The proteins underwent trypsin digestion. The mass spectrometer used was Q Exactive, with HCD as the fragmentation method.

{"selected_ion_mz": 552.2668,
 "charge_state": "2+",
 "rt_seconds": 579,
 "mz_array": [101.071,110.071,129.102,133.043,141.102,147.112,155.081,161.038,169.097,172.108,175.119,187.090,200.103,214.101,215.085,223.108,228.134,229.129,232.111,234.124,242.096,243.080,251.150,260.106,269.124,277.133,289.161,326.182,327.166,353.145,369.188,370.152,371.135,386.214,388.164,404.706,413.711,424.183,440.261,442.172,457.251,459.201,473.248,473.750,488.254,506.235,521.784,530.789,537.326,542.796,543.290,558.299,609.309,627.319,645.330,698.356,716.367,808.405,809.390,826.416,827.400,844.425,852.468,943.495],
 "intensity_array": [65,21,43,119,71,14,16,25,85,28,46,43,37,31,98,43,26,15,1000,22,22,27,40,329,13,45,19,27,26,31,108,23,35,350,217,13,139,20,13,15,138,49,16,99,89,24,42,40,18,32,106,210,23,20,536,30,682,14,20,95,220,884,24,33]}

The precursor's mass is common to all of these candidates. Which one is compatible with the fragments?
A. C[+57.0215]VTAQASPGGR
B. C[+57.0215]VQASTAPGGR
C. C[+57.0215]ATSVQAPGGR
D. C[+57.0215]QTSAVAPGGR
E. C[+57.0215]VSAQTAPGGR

B = C[+57.0215]VQASTAPGGR. The b and y ion matches total 7 for A, 13 for B, 6 for C, 6 for D and 9 for E.

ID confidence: 0.99
Peak annotations:
- 101.071: Q immonium
- 133.043: a1
- 141.102: internal AP-CO
- 155.081: internal PG
- 169.097: internal AP
- 172.108: internal QA-CO
- 175.119: y1
- 200.103: internal QA
- 228.134: internal VQ
- 229.129: y5(2+)
- 232.111: a2
- 242.096: b2-H2O
- 260.106: b2
- 289.161: y3
- 327.166: internal TAPG
- 369.188: y4-NH3
- 370.152: b3-H2O
- 371.135: b3-NH3
- 386.214: y4
- 388.164: b3
- 413.711: y9-H2O(2+)
- 442.172: b4-NH3
- 457.251: y5
- 459.201: b4
- 558.299: y6
- 627.319: y7-H2O
- 645.330: y7
- 698.356: y8-H2O
- 716.367: y8
- 826.416: y9-H2O
- 827.400: y9-NH3
- 844.425: y9
- 943.495: y10